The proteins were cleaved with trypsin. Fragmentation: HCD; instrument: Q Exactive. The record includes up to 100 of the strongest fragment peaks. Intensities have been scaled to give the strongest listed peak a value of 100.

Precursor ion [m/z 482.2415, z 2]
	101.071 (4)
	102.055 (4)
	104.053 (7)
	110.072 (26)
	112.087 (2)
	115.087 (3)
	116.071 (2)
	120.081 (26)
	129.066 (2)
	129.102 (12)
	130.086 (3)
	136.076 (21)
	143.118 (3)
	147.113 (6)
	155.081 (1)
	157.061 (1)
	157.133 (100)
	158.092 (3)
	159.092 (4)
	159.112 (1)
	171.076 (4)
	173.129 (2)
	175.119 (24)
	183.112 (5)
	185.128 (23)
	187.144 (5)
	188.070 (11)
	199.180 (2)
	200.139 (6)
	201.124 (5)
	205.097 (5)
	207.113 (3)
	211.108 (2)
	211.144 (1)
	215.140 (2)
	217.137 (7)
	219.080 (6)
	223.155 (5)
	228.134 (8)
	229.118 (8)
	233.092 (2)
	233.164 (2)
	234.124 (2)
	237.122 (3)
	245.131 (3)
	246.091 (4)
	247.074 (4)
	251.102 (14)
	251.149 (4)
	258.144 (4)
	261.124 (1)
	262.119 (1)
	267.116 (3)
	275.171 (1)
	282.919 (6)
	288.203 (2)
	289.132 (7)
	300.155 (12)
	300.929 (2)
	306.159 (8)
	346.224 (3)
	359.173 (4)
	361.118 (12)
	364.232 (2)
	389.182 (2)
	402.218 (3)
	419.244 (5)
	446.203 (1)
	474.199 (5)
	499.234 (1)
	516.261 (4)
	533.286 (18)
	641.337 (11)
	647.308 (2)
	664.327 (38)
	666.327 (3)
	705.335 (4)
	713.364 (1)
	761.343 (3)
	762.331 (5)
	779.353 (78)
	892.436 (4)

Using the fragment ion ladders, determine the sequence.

The precursor is at m/z 482.2415, its charge is 2+, and its neutral mass is 962.468 Da.

The y ions, taken from the C-terminus, build up from water plus a proton (19.018):
y1 175.119: +156.101 = R
y2 306.159: +131.040 = M
y3 419.244: +113.085 = L/I
y4 533.286: +114.042 = N
y5 664.327: +131.041 = M
y6 779.353: +115.026 = D
y7 892.436: +113.083 = L/I
Remaining mass between the last y ion and MH+: 71.04 = A

b series read N-terminus first; origin at a proton (1.007):
b2 185.128: +184.121 = a mass that would fit A + L/I
b3 300.155: +115.027 = D

Spectrum assigned to ALDMNLMR (calc. 962.468 Da). Telling L from I takes more than these masses.

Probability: 99%
Labelled peaks: {"104.053": "immonium M", "112.087": "immonium R-NH3", "157.133": "a2", "158.092": "y1-NH3", "175.119": "y1", "185.128": "b2", "200.139": "internal NL-CO", "201.124": "internal LD-CO", "217.137": "internal LM-CO", "219.080": "internal DM-CO", "228.134": "internal NL", "229.118": "internal LD", "245.131": "internal LM", "246.091": "internal MN", "247.074": "internal DM", "289.132": "y2-NH3", "300.155": "b3", "306.159": "y2", "359.173": "internal MNL", "361.118": "internal DMN", "402.218": "y3-NH3", "419.244": "y3", "474.199": "internal LDMN", "516.261": "y4-NH3", "533.286": "y4", "664.327": "y5", "761.343": "y6-H2O", "762.331": "y6-NH3", "779.353": "y6", "892.436": "y7"}